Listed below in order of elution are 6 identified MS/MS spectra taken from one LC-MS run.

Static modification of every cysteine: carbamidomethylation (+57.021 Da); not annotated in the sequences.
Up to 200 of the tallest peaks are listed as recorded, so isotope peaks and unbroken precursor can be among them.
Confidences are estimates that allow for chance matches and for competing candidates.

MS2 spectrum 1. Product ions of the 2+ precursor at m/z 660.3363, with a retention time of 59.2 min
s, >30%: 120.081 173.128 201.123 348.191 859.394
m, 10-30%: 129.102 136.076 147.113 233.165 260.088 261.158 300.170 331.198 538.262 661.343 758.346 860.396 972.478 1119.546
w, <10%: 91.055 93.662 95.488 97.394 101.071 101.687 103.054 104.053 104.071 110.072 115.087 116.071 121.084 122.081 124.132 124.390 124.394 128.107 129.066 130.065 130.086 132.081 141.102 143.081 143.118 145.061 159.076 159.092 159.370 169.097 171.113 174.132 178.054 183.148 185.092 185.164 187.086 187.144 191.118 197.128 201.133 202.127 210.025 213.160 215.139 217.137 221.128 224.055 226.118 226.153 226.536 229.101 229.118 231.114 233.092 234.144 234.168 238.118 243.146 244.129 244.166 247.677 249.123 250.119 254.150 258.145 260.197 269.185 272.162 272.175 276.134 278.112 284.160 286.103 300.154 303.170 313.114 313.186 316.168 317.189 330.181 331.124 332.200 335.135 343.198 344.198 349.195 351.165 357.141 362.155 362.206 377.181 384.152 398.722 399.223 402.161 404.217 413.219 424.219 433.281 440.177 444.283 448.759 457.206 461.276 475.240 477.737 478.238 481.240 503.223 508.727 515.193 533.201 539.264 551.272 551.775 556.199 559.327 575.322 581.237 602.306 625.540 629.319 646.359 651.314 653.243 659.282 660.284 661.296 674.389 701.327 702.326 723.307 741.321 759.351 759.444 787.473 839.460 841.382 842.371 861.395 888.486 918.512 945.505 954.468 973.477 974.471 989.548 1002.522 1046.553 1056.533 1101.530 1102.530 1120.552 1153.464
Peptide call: SGDAAMIVMIPSK [probable]
Peak assignments:
imm. M	104.053
y1-H2O	129.102
y1-NH3	130.086
b2	145.061
y1	147.113
y2	234.144
b3	260.088
b4-H2O	313.114
y3-H2O	313.186
b4	331.124
y3	331.198
y3 13C	332.200
b5-H2O	384.152
b5	402.161
y4	444.283
b6-H2O	515.193
b6	533.201
y5	575.322
y6	674.389
y7	787.473
y8	918.512
y9	989.548

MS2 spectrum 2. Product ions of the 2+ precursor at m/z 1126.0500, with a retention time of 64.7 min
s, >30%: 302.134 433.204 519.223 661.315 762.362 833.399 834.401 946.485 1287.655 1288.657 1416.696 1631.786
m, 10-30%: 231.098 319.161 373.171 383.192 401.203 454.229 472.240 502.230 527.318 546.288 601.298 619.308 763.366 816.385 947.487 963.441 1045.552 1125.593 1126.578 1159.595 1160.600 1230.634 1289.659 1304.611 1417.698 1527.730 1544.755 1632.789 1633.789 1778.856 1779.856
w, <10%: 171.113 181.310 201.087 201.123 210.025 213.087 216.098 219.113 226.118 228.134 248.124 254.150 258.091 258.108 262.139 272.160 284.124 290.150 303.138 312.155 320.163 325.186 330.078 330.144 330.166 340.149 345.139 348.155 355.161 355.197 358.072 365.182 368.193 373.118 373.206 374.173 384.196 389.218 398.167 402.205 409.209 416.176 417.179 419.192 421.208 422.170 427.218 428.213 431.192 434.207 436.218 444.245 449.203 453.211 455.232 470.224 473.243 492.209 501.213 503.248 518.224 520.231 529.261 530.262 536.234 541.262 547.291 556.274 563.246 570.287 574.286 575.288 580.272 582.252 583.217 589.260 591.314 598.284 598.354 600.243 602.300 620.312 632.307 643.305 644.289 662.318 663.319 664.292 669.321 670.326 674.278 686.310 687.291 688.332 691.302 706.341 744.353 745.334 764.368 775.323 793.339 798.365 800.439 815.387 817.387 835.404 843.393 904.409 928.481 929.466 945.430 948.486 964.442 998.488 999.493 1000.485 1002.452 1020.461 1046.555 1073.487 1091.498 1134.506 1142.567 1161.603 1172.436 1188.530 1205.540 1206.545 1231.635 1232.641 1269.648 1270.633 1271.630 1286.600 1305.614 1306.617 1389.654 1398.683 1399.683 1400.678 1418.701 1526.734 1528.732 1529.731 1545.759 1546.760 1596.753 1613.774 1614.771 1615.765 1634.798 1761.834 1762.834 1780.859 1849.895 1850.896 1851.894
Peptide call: AVTEAFSQEGANVIATDINGDK at M+1 [confident]
Peak assignments:
b2	171.113
int. EA	201.087
int. VT	201.123
int. TE-H2O	213.087
int. SQ	216.098
int. AF	219.113
int. IN	228.134
int. TE	231.098
b3-H2O	254.150
int. QE	258.108
y2	262.139
b3	272.160
y3-NH3	302.134
y3-NH3 13C	303.138
int. VTE-H2O	312.155
y3	319.161
y3 13C	320.163
int. EAF-H2O	330.144
int. VTE	330.166
int. SQE	345.139
int. EAF	348.155
a4	373.206
b4-H2O	383.192
b4-H2O 13C	384.196
b4	401.203
b4 13C	402.205
y4-NH3	416.176
y4-NH3 13C	417.179
y4	433.204
int. AFSQ	434.207
a5	444.245
int. TEAF	449.203
b5-H2O	454.229
b5-H2O 13C	455.232
b5	472.240
b5 13C	473.243
int. FSQE	492.209
y5-NH3	529.261
y5-NH3 13C	530.262
y5	546.288
y5 13C	547.291
a6	591.314
b6-H2O	601.298
b6-H2O 13C	602.300
b6	619.308
b6 13C	620.312
y6-H2O	643.305
y6-NH3	644.289
y6	661.315
y6 13C	662.318
y6 13C2	663.319
b7-H2O	688.332
b7	706.341
y7-H2O	744.353
y7-NH3	745.334
y7	762.362
y7 13C	763.366
y7 13C2	764.368
y8-H2O	815.387
y8-H2O 13C	816.385
y8-H2O 13C2	817.387
y8	833.399
y8 13C	834.401
y8 13C2	835.404
y9-H2O	928.481
b9-H2O	945.430
y9	946.485
y9 13C	947.487
y9 13C2	948.486
b9	963.441
b9 13C	964.442
b10-H2O	1002.452
b10	1020.461
y10	1045.552
y10 13C	1046.555
b11-H2O	1073.487
b11	1091.498
y11-NH3	1142.567
y11	1159.595
y11 13C	1160.600
y11 13C2	1161.603
b12	1205.540
b12 13C	1206.545
y12	1230.634
y12 13C	1231.635
y12 13C2	1232.641
y13-H2O	1269.648
y13-NH3	1270.633
y13-NH3 13C	1271.630
b13-H2O	1286.600
y13	1287.655
y13 13C	1288.657
y13 13C2	1289.659
b13	1304.611
b13 13C	1305.614
b13 13C2	1306.617
y14-H2O	1398.683
b14-H2O	1399.683
b14-H2O 13C	1400.678
y14	1416.696
y14 13C	1417.698
y14 13C2	1418.701
y15-H2O	1526.734
y15-NH3	1527.730
y15-NH3 13C	1528.732
y15-NH3 13C2	1529.731
y15	1544.755
y15 13C	1545.759
y15 13C2	1546.760
y16-H2O	1613.774
y16-NH3	1614.771
y16-NH3 13C	1615.765
y16	1631.786
y16 13C	1632.789
y16 13C2	1633.789
y16 13C3	1634.798
y17-NH3	1761.834
y17-NH3 13C	1762.834
y17	1778.856
y17 13C	1779.856
y17 13C2	1780.859
y18	1849.895
y18 13C	1850.896
y18 13C2	1851.894

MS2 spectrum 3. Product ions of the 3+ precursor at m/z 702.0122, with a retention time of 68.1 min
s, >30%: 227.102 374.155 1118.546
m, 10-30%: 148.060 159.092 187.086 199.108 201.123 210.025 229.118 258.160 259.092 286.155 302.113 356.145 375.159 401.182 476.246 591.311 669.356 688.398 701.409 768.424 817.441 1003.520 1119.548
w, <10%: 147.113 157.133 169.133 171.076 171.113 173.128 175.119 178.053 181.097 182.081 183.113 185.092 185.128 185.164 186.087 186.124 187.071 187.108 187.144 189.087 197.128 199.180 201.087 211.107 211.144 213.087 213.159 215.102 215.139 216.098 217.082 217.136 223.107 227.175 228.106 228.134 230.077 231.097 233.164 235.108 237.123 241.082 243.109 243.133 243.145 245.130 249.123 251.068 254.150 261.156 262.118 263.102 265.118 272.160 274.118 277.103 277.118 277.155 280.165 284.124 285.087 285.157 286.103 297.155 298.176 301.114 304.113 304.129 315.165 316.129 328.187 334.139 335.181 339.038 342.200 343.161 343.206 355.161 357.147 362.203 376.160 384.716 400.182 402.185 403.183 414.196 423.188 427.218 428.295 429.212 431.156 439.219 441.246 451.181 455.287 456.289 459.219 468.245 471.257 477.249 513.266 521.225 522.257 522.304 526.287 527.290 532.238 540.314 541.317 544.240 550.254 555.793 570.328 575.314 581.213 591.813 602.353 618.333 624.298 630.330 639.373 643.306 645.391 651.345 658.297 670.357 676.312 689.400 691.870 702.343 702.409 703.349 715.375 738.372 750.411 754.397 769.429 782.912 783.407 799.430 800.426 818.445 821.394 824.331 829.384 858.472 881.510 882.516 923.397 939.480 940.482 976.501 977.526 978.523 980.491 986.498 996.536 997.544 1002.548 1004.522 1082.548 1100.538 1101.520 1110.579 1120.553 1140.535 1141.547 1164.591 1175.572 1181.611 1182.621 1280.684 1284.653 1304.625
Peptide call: GGKPTVEVLDNAVTSDFPEE [probable]
Peak assignments:
y1	148.060
b3	243.145
int. AVT-H2O	254.150
y2-H2O	259.092
int. AVT	272.160
y2	277.103
int. PTV-H2O	280.165
int. NAV	285.157
int. TSD-H2O	286.103
int. PTV	298.176
int. DNA	301.114
int. TSD	304.113
int. VEV	328.187
b7++	335.181
int. EVL	342.200
int. LDN	343.161
y3-H2O	356.145
y3-H2O 13C	357.147
y3	374.155
y3 13C	375.159
y3 13C2	376.160
b8++	384.716
int. DNAV	400.182
int. VTSD	403.183
int. LDNA	414.196
int. PTVE	427.218
b5	441.246
int. TSDF	451.181
y4	521.225
b6-H2O	522.304
int. PTVEV	526.287
int. PTVEV 13C	527.290
b6	540.314
b6 13C	541.317
b11++	555.793
b12++	591.311
b12++ 13C	591.813
int. PTVEVL	639.373
b7-H2O	651.345
b7	669.356
b7 13C	670.357
b8-H2O	750.411
b8	768.424
b8 13C	769.429
y7	824.331
b9	881.510
b9 13C	882.516
y8	923.397
b10	996.536
b10 13C	997.544
b11	1110.579
b12-NH3	1164.591
b12	1181.611
b12 13C	1182.621
b13	1280.684

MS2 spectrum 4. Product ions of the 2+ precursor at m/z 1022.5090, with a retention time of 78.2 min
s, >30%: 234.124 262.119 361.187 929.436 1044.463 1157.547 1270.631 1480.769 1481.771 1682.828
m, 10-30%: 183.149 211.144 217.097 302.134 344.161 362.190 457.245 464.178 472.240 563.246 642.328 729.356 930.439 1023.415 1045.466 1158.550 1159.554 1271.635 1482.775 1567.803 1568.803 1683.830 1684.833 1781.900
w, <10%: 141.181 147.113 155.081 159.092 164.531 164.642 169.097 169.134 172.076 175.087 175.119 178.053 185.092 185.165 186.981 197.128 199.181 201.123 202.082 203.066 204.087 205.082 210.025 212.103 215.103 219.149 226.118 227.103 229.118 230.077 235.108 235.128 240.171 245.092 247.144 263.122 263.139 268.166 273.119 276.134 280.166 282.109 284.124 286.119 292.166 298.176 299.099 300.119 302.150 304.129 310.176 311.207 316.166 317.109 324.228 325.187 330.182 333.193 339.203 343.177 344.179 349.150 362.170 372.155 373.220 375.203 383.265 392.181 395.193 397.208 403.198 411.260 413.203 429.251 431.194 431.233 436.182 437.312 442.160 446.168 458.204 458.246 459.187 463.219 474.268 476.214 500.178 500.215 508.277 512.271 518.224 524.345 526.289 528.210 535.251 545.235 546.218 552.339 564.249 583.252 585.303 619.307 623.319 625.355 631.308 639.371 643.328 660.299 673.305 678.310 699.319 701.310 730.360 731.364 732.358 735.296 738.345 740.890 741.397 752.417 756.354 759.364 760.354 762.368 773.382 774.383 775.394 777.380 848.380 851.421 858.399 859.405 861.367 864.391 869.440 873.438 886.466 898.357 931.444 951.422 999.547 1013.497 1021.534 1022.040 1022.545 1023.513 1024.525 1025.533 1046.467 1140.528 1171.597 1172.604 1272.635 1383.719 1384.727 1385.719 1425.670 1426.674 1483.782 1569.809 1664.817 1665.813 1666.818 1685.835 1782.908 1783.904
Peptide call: NFVDSPIIIDAESGQFYK at M+1 [confident]
Peak assignments:
y1	147.113
int. PI-CO	183.149
int. SP	185.092
int. ID-CO	201.123
int. DS	203.066
int. PI	211.144
int. VD	215.103
int. FV-CO	219.149
int. ID	229.118
a2	234.124
a2 13C	235.128
b2-NH3	245.092
int. FV	247.144
b2	262.119
b2 13C	263.122
int. SGQ	273.119
int. QF	276.134
int. SPI-H2O	280.166
int. DSP-H2O	282.109
int. VDS-H2O	284.124
y2-H2O	292.166
int. SPI	298.176
int. DSP	300.119
int. VDS	302.134
y2	310.176
int. PII	324.228
a3	333.193
b3-H2O	343.177
b3-NH3	344.161
b3-H2O 13C	344.179
b3	361.187
int. FVD	362.170
b3 13C	362.190
int. SPII	411.260
int. DSPI	413.203
int. PIII	437.312
y3	457.245
b4-H2O	458.204
y3 13C	458.246
b4-NH3	459.187
b4	476.214
a5	535.251
b5-H2O	545.235
b5-NH3	546.218
int. PIIID	552.339
b5	563.246
b5 13C	564.249
y4	585.303
y5	642.328
y5 13C	643.328
b6	660.299
y6	729.356
y6 13C	730.360
y6 13C2	731.364
y13++	740.890
y13++ 13C	741.397
b7-NH3	756.354
b7	773.382
b7 13C	774.383
y7	858.399
y7 13C	859.405
b8-NH3	869.440
b8	886.466
y8	929.436
y8 13C	930.439
y8 13C2	931.444
b9	999.547
prec-NH3++	1013.497
y9	1044.463
y9 13C	1045.466
y9 13C2	1046.467
y10-NH3	1140.528
y10	1157.547
y10 13C	1158.550
y10 13C2	1159.554
y11	1270.631
y11 13C	1271.635
y11 13C2	1272.635
y12	1383.719
y12 13C	1384.727
y12 13C2	1385.719
y13	1480.769
y13 13C	1481.771
y13 13C2	1482.775
y13 13C3	1483.782
y14	1567.803
y14 13C	1568.803
y14 13C2	1569.809
y15-H2O	1664.817
y15-NH3	1665.813
y15-NH3 13C	1666.818
y15	1682.828
y15 13C	1683.830
y15 13C2	1684.833
y15 13C3	1685.835
y16	1781.900
y16 13C	1782.908
y16 13C2	1783.904

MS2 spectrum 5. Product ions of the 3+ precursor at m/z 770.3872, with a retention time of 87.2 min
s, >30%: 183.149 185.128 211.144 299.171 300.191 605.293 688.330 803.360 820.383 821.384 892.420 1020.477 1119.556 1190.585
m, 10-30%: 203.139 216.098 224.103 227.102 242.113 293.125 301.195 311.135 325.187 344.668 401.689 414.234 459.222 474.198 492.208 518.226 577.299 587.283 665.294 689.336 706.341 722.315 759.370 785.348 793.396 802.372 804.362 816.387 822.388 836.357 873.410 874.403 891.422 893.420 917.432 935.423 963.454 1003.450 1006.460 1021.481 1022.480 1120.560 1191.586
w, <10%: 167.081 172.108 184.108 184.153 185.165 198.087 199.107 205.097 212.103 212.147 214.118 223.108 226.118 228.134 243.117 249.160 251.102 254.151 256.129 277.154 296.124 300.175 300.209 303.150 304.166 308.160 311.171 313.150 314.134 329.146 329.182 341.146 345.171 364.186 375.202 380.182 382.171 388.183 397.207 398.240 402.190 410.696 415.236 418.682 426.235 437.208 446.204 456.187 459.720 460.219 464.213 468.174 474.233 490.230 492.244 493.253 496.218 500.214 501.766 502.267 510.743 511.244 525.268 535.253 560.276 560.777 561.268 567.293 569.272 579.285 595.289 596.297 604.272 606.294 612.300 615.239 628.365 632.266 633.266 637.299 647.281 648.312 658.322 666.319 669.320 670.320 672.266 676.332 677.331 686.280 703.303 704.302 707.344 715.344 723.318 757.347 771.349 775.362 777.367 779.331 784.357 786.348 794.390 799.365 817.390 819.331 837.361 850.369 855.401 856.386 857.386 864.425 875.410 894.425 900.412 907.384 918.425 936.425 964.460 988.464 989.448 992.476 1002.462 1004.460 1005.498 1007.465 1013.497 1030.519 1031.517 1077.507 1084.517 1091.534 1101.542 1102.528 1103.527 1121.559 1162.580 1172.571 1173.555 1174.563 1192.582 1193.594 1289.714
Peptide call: AINPESGFFGVAPGSSYLTNPIA [confident]
Peak assignments:
b2	185.128
y2	203.139
int. PGS-H2O	224.103
int. APG	226.118
int. GVA	228.134
int. PGS	242.113
int. PGS 13C	243.117
int. PES-H2O	296.124
b3	299.171
b3 13C	300.175
y3	300.191
y3 13C	301.195
int. FGV	304.166
int. LTN-H2O	311.171
int. TNP	313.150
int. PES	314.134
int. INP	325.187
int. PGSS	329.146
int. LTN	329.182
int. NPE	341.146
int. SYL	364.186
int. FGVA	375.202
y4-NH3	397.207
y4	414.234
y4 13C	415.236
int. LTNP	426.235
int. PGSSY	492.208
int. YLTN	492.244
int. PESGF	518.226
b5	525.268
int. PGSSYL	605.293
int. PGSSYL 13C	606.294
b6	612.300
y6	628.365
int. PESGFF	665.294
b7	669.320
b8-NH3	799.365
b8	816.387
b8 13C	817.390
b9	963.454
b9 13C	964.460
b10-H2O	1002.462
b10-NH3	1003.450
b10-NH3 13C	1004.460
b10	1020.477
b10 13C	1021.481
b10 13C2	1022.480
b11-H2O	1101.542
b11-NH3	1102.528
b11-NH3 13C	1103.527
b11	1119.556
b11 13C	1120.560
b11 13C2	1121.559
b12-H2O	1172.571
b12-NH3	1173.555
b12-NH3 13C	1174.563
b12	1190.585
b12 13C	1191.586
b12 13C2	1192.582
b12 13C3	1193.594

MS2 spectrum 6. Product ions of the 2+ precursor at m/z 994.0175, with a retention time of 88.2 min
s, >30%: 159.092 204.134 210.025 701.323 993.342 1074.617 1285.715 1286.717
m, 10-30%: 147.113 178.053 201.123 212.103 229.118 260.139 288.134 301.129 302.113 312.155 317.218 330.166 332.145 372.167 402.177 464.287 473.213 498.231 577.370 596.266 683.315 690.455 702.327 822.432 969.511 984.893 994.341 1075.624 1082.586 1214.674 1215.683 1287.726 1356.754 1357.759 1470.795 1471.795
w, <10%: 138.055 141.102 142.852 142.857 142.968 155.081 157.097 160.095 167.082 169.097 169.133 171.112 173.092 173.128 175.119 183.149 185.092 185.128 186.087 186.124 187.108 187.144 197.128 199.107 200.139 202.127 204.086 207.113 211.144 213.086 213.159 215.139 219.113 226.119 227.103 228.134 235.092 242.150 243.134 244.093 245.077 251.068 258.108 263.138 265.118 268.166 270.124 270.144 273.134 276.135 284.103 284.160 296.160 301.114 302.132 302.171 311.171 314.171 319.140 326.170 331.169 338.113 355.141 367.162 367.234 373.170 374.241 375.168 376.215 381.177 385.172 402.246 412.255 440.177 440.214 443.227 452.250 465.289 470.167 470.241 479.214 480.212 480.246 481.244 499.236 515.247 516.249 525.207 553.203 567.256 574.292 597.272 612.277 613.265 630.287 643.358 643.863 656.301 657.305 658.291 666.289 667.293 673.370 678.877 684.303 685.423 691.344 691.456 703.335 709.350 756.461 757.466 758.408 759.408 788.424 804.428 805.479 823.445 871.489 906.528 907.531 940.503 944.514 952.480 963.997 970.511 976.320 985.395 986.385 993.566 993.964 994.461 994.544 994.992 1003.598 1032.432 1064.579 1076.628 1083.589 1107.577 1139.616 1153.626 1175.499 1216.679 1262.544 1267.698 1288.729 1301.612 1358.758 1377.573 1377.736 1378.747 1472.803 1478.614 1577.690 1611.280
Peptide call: DLTWNAPNPATDLLFIGK at M+1 [probable]
Peak assignments:
int. AP-CO	141.102
y1	147.113
int. AT-H2O	155.081
imm. W	159.092
imm. W 13C	160.095
int. AP	169.097
int. IG	171.112
int. AT	173.092
int. NA	186.087
y2-H2O	186.124
y2-NH3	187.108
int. LT-CO	187.144
int. LT-H2O	197.128
a2	201.123
a2 13C	202.127
y2	204.134
int. PN	212.103
int. LT	215.139
b2	229.118
int. TW-CO	260.139
int. TW-H2O	270.124
int. PAT	270.144
int. WN-CO	273.134
int. TW	288.134
int. WN	301.129
int. WN 13C	302.132
a3	302.171
b3-H2O	312.155
y3	317.218
b3	330.166
b3 13C	331.169
int. WNA	372.167
int. WNA 13C	373.170
int. LLF	374.241
int. PATD	385.172
int. TWN	402.177
y4	464.287
y4 13C	465.289
int. TWNA	473.213
int. PNPAT	481.244
b4-H2O	498.231
b4-H2O 13C	499.236
y5	577.370
int. PNPATD	596.266
int. PNPATD 13C	597.272
b5-H2O	612.277
b5-NH3	613.265
b5	630.287
y12++	643.358
y12++ 13C	643.863
y13++	678.877
b6-H2O	683.315
b6-NH3	684.303
y6	690.455
y6 13C	691.456
b6	701.323
b6 13C	702.327
b6 13C2	703.335
y7	805.479
y8	906.528
y8 13C	907.531
y10	1074.617
y10 13C	1075.624
y10 13C2	1076.628
y12-H2O	1267.698
y12	1285.715
y12 13C	1286.717
y12 13C2	1287.726
y12 13C3	1288.729
y13	1356.754
y13 13C	1357.759
y13 13C2	1358.758
y14	1470.795
y14 13C	1471.795
y14 13C2	1472.803

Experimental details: Source species: Porites lobata. The sample: material: coral fragment; extract: host S9 post-mitochondrial protein fraction, tryptic digest. The proteins were cleaved with trypsin. Recorded with HCD fragmentation (instrument: Q Exactive).